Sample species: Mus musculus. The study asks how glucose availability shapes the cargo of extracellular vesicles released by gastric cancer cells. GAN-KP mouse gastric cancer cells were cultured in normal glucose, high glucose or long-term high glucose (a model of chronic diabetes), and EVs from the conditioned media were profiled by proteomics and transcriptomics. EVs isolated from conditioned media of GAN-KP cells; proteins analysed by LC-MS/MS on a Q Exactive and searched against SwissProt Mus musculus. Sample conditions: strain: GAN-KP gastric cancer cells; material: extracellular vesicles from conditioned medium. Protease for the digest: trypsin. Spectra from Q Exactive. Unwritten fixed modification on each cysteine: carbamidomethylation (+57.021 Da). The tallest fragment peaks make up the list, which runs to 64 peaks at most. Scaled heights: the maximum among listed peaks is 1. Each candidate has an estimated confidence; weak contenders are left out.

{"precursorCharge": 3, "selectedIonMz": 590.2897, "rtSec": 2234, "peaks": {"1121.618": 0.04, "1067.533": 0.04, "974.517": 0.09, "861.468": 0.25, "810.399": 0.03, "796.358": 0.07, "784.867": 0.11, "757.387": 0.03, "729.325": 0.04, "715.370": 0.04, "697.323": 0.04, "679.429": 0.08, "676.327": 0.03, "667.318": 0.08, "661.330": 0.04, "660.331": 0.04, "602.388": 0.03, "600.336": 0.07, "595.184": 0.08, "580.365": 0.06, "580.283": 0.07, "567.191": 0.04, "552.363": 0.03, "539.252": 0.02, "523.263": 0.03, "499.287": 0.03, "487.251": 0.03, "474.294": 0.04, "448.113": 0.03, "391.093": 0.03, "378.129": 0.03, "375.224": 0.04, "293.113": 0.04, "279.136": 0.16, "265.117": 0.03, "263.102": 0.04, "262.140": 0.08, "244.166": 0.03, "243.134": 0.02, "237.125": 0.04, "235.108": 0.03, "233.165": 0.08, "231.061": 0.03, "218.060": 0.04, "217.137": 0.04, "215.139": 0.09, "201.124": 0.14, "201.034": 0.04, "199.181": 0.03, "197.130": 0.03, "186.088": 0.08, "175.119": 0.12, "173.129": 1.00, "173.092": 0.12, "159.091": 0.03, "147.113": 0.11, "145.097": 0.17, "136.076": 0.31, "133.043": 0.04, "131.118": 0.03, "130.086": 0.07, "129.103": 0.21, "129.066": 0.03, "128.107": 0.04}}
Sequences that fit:
1. SIGCDDFLGSDKVLDK - near certain
Theoretical neutral mass: 1767.8349 Da
Error: +7.0 ppm
Backbone bonds with an ion: 8 of 15
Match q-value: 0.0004
From protein: Thrombospondin type-1 domain-containing protein 4 (Thsd4, Q3UTY6)
Organism: Mus musculus
Order not fixed by the main ion series: S1-I2, G3-D6, F7-L8, G9-D11
Fragment ions: 147.113 = y1 | 262.140 = y2 | 375.224 = y3 | 474.294 = y4 | 602.388 = y5 | 861.468 = y8 | 1121.618 = y10 | 784.867 = y14²⁺ | 201.124 = b2 | 129.103 = y1-H2O | 130.086 = y1-NH3 | 173.129 = a2 | 378.129 = int(DDF) | 391.093 = int(CDD) | 448.113 = int(GCDD) | 133.043 = imm(C(cam))